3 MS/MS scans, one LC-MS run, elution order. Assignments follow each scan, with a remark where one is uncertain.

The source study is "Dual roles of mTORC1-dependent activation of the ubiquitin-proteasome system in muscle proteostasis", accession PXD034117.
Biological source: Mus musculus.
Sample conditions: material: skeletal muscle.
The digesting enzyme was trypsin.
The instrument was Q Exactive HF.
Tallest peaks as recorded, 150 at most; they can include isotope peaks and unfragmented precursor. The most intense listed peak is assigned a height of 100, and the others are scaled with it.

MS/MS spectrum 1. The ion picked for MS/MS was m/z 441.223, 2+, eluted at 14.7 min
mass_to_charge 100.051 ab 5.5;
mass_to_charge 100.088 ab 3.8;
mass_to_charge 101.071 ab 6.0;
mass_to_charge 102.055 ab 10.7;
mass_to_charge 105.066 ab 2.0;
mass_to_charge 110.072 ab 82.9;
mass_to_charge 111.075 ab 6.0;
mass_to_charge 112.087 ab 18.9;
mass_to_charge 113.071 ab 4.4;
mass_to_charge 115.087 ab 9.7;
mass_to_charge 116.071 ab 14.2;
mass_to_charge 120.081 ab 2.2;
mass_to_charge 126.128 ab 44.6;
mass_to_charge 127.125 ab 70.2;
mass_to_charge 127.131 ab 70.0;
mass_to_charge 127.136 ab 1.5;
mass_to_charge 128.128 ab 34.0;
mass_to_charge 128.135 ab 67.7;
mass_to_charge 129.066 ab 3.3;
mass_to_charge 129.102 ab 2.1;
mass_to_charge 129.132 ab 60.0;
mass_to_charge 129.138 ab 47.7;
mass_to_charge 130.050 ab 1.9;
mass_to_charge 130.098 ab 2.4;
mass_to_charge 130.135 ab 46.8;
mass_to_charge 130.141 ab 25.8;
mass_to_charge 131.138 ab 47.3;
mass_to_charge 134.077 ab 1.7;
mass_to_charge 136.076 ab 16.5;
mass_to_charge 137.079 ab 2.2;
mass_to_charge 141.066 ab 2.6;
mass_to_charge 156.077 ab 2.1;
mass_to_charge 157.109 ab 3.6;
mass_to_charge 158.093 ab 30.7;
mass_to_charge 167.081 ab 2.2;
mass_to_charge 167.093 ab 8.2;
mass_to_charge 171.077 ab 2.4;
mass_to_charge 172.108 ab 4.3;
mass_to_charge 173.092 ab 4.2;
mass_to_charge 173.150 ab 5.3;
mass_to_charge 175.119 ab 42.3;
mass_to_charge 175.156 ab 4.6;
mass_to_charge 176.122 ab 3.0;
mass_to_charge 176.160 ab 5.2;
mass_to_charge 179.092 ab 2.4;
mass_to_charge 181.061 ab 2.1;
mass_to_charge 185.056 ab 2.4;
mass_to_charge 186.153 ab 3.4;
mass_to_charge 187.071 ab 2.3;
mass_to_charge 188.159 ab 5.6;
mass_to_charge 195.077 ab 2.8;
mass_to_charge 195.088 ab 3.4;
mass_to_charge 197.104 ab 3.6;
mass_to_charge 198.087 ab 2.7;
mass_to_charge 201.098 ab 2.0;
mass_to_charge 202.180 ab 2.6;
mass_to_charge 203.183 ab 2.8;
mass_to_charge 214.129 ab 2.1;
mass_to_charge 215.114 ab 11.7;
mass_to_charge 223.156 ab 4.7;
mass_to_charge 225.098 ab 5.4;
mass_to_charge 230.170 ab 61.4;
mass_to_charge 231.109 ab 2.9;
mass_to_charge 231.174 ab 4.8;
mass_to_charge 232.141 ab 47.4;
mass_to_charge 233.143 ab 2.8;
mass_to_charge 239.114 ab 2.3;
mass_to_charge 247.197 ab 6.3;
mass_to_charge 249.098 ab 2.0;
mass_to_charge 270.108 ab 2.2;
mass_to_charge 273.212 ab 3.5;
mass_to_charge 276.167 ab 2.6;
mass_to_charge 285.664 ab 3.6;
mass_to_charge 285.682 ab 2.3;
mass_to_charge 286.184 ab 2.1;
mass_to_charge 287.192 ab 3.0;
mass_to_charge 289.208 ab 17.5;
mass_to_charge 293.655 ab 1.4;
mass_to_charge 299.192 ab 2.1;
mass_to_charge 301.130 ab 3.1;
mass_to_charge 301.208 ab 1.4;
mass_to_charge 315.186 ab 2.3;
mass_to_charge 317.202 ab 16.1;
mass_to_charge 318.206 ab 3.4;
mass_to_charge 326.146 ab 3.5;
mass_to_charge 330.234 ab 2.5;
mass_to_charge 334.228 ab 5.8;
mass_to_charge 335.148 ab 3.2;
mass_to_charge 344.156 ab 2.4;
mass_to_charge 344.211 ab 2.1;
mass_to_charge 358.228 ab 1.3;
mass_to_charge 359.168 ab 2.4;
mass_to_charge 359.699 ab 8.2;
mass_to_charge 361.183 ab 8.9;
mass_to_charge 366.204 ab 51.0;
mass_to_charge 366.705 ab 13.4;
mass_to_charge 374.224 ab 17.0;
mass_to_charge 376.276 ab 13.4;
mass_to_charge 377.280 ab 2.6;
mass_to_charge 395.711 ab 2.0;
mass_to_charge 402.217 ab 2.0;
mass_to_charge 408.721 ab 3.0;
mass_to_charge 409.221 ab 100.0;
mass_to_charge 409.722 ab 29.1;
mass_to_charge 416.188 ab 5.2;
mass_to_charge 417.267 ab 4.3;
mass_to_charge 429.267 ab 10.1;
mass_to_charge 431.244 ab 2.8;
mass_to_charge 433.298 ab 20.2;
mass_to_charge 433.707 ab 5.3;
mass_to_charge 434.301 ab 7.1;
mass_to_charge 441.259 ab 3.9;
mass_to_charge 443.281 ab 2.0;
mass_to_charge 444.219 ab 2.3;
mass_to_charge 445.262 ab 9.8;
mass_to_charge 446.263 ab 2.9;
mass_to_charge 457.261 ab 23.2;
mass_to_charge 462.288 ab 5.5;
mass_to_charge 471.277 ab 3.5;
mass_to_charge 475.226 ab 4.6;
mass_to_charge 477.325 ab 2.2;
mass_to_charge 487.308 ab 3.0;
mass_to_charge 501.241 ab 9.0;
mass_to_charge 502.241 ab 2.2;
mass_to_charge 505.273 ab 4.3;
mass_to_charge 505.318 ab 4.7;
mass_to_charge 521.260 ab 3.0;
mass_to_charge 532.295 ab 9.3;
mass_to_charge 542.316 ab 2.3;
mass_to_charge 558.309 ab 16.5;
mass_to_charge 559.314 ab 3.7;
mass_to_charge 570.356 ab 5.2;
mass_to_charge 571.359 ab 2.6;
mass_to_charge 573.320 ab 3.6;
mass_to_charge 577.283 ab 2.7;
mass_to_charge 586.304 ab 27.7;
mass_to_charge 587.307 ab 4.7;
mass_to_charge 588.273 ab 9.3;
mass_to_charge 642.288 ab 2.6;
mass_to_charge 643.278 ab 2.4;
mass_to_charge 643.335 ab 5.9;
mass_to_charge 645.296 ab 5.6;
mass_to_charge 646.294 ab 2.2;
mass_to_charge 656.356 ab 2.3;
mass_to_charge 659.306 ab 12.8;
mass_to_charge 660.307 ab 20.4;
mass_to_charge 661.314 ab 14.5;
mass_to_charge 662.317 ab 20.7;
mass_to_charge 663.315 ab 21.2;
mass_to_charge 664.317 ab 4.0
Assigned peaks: -
Match: unknown
Observed mass: 880.431 Da

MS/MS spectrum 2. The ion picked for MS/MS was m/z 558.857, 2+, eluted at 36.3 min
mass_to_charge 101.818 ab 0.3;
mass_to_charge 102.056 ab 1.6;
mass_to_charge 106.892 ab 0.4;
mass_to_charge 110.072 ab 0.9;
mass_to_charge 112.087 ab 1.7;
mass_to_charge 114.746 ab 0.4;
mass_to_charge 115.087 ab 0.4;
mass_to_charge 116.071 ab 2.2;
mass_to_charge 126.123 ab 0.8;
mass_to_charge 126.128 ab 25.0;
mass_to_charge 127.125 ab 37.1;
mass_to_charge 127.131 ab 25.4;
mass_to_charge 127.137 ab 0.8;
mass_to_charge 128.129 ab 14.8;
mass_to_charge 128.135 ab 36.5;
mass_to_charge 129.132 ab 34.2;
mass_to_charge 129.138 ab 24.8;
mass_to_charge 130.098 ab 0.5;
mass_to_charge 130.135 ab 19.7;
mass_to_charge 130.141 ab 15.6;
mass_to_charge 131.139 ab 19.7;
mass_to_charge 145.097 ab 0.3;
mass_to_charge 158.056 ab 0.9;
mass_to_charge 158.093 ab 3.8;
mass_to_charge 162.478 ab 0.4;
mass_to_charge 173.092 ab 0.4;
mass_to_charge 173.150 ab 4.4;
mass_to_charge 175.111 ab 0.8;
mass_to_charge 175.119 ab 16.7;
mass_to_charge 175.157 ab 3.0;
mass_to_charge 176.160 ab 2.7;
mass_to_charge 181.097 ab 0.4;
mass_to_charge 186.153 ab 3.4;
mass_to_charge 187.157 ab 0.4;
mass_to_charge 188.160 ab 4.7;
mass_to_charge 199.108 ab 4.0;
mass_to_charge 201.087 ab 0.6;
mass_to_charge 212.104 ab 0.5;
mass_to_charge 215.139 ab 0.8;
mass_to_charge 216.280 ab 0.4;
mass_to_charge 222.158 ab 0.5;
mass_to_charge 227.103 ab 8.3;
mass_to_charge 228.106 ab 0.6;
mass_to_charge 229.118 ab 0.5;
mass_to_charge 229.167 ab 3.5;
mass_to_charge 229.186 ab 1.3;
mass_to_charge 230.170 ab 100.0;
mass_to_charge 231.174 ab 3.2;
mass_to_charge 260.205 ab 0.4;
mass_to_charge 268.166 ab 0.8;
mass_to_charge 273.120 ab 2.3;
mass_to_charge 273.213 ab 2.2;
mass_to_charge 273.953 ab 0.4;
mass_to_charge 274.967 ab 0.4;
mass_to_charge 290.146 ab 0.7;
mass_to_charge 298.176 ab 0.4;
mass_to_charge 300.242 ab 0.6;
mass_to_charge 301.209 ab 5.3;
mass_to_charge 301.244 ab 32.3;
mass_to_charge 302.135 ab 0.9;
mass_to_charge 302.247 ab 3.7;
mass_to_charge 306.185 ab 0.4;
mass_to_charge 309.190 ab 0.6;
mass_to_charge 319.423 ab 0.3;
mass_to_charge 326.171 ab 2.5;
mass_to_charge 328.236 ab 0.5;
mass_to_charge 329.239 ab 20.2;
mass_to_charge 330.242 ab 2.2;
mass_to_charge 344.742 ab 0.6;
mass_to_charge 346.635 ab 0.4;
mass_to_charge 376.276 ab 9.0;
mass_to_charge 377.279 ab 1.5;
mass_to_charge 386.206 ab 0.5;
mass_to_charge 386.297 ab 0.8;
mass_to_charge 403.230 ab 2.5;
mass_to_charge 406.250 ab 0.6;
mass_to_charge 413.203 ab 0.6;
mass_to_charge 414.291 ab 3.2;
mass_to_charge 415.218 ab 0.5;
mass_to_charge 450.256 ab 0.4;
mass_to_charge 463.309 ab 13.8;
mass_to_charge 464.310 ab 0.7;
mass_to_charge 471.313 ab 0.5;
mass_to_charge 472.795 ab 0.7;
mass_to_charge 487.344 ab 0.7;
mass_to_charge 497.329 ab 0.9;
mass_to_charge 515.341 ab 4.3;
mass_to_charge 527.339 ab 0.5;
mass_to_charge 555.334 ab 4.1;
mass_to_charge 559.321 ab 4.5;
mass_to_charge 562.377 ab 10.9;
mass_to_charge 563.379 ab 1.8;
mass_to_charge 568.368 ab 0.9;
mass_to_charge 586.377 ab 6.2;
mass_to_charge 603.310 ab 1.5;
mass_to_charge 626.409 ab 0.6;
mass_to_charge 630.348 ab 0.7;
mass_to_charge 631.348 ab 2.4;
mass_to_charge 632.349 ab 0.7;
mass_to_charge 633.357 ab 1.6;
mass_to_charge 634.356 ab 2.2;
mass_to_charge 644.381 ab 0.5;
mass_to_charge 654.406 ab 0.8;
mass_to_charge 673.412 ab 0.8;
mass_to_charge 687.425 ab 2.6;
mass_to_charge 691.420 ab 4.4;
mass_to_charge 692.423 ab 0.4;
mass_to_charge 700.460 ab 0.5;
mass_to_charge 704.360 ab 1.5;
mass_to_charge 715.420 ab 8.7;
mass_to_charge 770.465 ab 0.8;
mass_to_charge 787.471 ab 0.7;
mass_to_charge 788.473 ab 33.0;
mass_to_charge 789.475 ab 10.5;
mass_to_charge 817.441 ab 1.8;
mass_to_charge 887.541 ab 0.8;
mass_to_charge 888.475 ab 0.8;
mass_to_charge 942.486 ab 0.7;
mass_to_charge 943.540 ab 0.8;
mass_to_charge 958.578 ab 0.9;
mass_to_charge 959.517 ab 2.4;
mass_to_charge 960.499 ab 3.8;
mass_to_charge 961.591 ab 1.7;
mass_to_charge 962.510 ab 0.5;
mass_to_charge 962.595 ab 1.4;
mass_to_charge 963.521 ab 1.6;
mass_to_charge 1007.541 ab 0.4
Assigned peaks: -
Match: unknown
Observed mass: 1115.699 Da

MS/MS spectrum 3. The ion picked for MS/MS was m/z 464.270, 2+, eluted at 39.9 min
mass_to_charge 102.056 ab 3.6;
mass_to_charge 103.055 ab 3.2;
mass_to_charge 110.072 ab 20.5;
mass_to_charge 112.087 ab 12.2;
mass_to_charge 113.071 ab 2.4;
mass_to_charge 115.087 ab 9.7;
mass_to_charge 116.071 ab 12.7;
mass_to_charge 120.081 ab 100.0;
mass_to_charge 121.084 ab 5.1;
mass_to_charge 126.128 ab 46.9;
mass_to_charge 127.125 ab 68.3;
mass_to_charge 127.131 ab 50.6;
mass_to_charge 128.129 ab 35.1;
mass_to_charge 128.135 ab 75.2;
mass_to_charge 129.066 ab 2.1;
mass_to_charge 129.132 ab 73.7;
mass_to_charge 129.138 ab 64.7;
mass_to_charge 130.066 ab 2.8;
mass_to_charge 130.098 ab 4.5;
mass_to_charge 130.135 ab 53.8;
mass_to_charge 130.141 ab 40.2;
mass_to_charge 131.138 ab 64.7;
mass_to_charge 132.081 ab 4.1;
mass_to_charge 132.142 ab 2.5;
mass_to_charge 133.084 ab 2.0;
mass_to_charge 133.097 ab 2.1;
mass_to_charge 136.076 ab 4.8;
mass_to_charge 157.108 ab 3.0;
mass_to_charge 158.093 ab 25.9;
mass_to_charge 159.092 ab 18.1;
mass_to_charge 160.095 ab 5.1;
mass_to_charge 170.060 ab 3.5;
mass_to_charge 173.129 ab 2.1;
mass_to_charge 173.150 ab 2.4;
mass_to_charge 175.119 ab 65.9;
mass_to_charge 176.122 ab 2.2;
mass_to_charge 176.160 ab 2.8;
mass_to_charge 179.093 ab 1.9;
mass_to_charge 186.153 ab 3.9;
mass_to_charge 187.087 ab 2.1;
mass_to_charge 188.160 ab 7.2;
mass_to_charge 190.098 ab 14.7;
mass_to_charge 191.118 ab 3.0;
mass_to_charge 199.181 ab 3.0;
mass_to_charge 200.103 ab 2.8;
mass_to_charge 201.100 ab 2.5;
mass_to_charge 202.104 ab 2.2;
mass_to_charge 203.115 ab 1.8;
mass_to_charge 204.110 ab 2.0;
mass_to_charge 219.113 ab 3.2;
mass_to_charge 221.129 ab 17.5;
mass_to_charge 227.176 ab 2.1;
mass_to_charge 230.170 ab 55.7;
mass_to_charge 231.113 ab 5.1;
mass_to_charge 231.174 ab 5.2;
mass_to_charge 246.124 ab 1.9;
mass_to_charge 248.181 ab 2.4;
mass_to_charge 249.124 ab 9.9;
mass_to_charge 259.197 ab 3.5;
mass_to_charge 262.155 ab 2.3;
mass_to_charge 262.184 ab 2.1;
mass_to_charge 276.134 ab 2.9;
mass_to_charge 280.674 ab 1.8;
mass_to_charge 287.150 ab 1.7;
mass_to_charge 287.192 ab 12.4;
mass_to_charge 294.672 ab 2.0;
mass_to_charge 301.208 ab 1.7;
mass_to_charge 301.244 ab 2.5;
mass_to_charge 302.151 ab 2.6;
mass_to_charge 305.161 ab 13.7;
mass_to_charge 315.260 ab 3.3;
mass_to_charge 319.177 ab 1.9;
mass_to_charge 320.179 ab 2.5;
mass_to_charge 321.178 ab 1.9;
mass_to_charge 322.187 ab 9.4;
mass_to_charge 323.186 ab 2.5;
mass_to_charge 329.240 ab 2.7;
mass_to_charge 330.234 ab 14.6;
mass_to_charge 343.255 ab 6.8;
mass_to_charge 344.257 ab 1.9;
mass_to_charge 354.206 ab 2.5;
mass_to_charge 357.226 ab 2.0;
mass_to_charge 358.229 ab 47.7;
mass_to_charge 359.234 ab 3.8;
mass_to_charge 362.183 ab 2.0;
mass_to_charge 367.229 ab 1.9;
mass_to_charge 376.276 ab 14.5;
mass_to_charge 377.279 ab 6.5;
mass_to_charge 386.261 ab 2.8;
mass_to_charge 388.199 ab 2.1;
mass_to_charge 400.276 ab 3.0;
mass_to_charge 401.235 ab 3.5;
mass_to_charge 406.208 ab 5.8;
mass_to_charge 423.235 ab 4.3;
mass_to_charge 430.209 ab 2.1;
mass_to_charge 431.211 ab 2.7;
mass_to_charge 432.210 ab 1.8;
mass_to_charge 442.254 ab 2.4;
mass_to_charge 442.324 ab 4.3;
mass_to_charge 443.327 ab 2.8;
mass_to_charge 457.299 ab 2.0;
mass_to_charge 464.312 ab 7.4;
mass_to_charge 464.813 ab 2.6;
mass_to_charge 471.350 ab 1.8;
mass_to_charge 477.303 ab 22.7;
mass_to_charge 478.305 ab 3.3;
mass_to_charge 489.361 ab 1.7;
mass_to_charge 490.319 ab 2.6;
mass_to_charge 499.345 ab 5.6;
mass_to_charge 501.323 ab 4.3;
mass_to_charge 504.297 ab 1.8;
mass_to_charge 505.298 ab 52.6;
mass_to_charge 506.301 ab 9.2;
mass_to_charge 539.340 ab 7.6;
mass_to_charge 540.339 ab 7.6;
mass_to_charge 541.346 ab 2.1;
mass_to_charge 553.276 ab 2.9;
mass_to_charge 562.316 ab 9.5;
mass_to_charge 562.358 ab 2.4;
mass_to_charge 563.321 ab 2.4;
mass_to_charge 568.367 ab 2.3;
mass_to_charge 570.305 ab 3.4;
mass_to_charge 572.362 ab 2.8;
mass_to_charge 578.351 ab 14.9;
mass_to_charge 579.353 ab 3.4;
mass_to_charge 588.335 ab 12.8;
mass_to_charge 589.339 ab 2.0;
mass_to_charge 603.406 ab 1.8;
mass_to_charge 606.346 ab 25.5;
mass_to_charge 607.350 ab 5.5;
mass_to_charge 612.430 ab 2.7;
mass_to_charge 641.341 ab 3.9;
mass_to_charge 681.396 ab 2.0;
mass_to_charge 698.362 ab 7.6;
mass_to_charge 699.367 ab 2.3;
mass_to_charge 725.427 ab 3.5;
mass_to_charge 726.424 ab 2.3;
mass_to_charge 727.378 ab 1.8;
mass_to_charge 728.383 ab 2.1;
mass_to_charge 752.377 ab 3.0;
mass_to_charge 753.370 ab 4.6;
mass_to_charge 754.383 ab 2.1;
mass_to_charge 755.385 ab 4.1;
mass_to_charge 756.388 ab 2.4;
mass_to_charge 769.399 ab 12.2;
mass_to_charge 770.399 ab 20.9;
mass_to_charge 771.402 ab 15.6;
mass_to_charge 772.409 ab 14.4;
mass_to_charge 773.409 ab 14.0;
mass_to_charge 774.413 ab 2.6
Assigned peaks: -
Match: not identified
Observed mass: 926.525 Da